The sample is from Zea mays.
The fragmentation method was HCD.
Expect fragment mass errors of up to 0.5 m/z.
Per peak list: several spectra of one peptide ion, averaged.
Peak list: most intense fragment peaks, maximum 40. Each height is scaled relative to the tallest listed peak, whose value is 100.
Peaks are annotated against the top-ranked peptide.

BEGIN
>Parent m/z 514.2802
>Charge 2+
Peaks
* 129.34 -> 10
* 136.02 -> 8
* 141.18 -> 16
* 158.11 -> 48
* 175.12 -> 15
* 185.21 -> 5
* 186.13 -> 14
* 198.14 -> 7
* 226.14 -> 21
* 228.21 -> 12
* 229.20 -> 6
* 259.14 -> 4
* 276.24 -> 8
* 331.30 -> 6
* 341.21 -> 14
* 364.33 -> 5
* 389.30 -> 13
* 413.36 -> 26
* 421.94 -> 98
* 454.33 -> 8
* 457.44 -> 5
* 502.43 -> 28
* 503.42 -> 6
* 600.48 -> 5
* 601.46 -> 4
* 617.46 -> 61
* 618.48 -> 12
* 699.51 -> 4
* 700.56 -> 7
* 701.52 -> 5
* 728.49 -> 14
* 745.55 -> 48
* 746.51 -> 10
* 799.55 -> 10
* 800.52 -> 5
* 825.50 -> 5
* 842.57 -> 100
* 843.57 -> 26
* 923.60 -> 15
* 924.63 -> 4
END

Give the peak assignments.
y1 +R (175.12), y2 +T (276.24), y3 +I (389.30), y4 +I (502.43), y5 +D (617.46), y6 +Q (745.55), y7 +P (842.57), y7^2 (421.94), y8^2 +A (457.44), b2 +NA (186.13), y2-17 (259.14), y5-17 (600.48), y6-17 (728.49), y6-18^2 (364.33), a2 (158.11), y4+i (503.42), y5+i (618.48), y6+i (746.51), y7+i (843.57)

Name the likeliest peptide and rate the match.
NAPQDIITR
Reliability: high
Next best: none

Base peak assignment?
Ion: y7. m/z: 842.57. Corresponds to the last 7 residues (PQDIITR), charge 1+.